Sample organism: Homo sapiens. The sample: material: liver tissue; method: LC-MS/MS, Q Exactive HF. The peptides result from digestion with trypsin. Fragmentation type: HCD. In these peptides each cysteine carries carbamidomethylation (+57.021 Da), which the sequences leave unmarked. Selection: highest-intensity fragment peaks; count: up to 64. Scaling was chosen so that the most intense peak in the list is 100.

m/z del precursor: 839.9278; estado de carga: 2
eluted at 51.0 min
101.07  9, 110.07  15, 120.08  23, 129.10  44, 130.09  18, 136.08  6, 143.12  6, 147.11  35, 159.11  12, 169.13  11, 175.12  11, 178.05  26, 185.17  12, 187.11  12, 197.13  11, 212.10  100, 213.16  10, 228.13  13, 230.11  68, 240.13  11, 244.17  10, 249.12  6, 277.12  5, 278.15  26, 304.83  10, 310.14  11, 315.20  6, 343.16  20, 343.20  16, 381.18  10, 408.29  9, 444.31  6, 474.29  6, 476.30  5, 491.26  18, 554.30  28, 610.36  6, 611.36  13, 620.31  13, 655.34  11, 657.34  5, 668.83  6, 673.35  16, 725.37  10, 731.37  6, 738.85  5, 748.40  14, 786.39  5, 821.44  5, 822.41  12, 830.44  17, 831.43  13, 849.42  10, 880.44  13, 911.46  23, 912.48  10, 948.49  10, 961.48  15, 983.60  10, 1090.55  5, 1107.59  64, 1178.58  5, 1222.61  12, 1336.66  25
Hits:
1) (carb)-SVINDPVYKENVMK	firm
Mods: carbamylation on the N-terminus
Chemical formula: C73H119N19O24S
Theoretical neutral mass: 1677.8396 Da
Precursor error: +0.9 ppm
Bonds covered: 10 of 13
From protein: UDP-glucuronosyltransferase 2B15 (UGT2B15, P54855)
Neutral mass: 1677.841 Da
Order taken from the database: S1-V2, P6-V7, N11-V12
Identified fragments: {"129.10": "y1-H2O", "130.09": "y1-NH3", "136.08": "imm. Y", "147.11": "y1", "169.13": "internal-PV-CO", "185.17": "internal-VI-CO", "197.13": "internal-PV", "212.10": "b2-H2O", "213.16": "internal-VI", "228.13": "internal-IN", "230.11": "b2", "278.15": "y2", "315.20": "a3", "343.16": "internal-IND", "343.20": "b3", "491.26": "y4", "554.30": "y9 2+", "620.31": "y5", "668.83": "y11 2+", "725.37": "y12 2+", "731.37": "y6-NH3", "748.40": "y6", "911.46": "y7", "1090.55": "y9-NH3", "1107.59": "y9", "1222.61": "y10", "1336.66": "y11"}